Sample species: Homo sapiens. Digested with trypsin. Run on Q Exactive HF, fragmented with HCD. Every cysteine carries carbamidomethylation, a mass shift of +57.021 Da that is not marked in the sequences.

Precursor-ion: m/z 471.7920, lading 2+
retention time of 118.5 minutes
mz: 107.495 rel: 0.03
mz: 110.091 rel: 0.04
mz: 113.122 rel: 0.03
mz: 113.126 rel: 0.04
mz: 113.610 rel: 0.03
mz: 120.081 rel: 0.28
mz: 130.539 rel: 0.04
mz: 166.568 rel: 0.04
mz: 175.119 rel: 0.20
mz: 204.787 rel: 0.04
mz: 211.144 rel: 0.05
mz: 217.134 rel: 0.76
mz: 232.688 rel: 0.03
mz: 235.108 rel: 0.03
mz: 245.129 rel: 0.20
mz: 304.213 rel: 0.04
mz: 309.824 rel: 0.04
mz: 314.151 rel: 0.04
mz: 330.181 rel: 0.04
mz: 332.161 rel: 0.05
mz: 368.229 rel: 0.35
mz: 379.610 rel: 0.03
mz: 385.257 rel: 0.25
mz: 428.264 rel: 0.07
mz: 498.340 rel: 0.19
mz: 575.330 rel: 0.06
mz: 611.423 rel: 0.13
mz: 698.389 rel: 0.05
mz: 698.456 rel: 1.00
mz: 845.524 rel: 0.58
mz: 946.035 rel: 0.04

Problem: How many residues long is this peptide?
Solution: Residue count: 8.

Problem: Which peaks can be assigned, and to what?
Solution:
- y1 +R, 175.119
- y3 +PL, 385.257
- y4 +L, 498.340
- y5 +L, 611.423
- y6 +S, 698.456
- y7 +F, 845.524
- b2 +PF, 245.129
- b3 +S, 332.161
- y3-NH3, 368.229
- b3-H2O, 314.151
- a2, 217.134
- internal LP, 211.144
- internal FS, 235.108
- immonium F, 120.081

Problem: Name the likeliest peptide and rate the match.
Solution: PFSLLPLR
Conf.: 99%